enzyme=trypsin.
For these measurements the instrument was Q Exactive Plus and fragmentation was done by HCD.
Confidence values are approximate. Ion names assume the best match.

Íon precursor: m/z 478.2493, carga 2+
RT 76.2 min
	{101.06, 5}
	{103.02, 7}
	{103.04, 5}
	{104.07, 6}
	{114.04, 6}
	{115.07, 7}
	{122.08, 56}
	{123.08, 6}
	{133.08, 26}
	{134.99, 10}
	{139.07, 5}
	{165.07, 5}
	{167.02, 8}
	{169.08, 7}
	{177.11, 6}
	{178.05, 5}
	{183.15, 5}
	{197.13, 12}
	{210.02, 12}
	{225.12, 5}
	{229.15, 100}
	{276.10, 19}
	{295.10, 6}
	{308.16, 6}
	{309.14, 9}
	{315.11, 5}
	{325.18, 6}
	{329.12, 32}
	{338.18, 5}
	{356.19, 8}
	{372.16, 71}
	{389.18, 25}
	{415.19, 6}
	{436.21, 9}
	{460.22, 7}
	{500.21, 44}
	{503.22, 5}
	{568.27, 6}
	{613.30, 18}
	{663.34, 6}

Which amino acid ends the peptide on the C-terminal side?
Residue: leucine or isoleucine (L/I).

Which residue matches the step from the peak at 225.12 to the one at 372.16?
The gap is 147.04, which matches methionine (M) with oxidation, residue mass 147.04.

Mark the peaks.
197.13 (a2), 225.12 (b2), 229.15 (y2), 276.10 (internal M(+15.99)Q), 308.16 (b3-CH4SO), 325.18 (y3-H2O), 356.19 (internal QLN), 372.16 (b3), 389.18 (internal LM(+15.99)Q), 436.21 (b4-CH4SO), 500.21 (b4), 503.22 (internal M(+15.99)QLN), 613.30 (b5), 663.34 (b6-CH4SO)

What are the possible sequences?
(-17.03)-QLM(+15.99)QLNPL [0.99]

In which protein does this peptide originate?
Outer membrane protein assembly factor BamD (bamD, Q9KU21), residues 234 to 241.

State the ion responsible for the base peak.
At m/z 229.15: y2, corresponding to the last 2 residues (PL), charge 1+.